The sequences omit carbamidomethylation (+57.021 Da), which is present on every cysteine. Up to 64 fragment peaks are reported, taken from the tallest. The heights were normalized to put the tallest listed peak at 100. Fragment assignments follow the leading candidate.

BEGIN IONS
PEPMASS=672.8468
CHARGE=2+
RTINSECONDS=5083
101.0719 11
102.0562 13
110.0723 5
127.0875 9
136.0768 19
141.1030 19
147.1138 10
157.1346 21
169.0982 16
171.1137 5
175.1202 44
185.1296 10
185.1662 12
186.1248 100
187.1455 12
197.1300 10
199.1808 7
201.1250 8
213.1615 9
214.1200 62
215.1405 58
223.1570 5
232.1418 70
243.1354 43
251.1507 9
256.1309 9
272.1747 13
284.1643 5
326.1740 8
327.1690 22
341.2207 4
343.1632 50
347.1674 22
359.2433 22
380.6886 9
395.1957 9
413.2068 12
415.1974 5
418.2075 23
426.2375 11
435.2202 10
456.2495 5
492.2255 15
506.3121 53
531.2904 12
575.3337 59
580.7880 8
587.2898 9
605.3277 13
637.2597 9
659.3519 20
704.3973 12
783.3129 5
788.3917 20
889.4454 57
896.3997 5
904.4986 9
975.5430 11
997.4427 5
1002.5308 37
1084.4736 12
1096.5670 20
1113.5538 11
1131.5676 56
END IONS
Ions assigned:
a2	186.1248
y2	232.1418
b2	214.1200
internal IT	215.1405
y8	889.4454
y10	1131.5676
b3	343.1632
y1	175.1202
internal EI	243.1354
y9	1002.5308
y4	418.2075
y3	347.1674
internal LA-CO	157.1346
y7	788.3917
y6	659.3519
E immonium	102.0562
y5	531.2904
internal IT-CO	187.1455
b10	1113.5538
Q immonium	101.0719
internal IT-H2O	197.1300
internal LA	185.1296
b4	456.2495
Peptide: NVEITEQLAN(deam)GR, 0.99
Explained intensity: 60%; Backbone bonds with an ion: 10 of 11; Protein match: ATPase family AAA domain-containing protein 2 (ATAD2, Q6PL18); Location: 92-103; Precursor neutral mass: 1343.679 Da

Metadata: Material from Homo sapiens was analysed. Sample details: method: Q Exactive, LC-MS/MS. enzyme=trypsin. Acquired with HCD fragmentation.